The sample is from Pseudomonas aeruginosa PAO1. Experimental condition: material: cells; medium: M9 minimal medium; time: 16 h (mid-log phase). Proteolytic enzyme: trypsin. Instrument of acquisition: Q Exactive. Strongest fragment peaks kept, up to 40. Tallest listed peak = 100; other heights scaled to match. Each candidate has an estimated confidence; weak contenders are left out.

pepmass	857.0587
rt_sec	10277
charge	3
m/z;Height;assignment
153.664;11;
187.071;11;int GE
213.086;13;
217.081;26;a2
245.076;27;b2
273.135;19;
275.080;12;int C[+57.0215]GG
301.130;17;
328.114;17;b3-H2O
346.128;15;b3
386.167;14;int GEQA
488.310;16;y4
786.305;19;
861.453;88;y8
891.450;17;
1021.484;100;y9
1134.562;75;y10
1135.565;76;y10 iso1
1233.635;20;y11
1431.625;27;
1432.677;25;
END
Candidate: DETETDLFGEQAVLC[+57.0215]GGC[+57.0215]VELVK
P(correct): 0.90
Calculated mass: 2568.1724 Da; Error: -7.0 ppm; Matched intensity: 77%; Protein: Ketol-acid reductoisomerase (NADP(+)) (ilvC, Q9HVA2); Protein positions: 185-207; Precursor neutral mass: 2568.154 Da; Residues the ladder does not order: D1-E2, E4-A12, G16-V19, E20-K23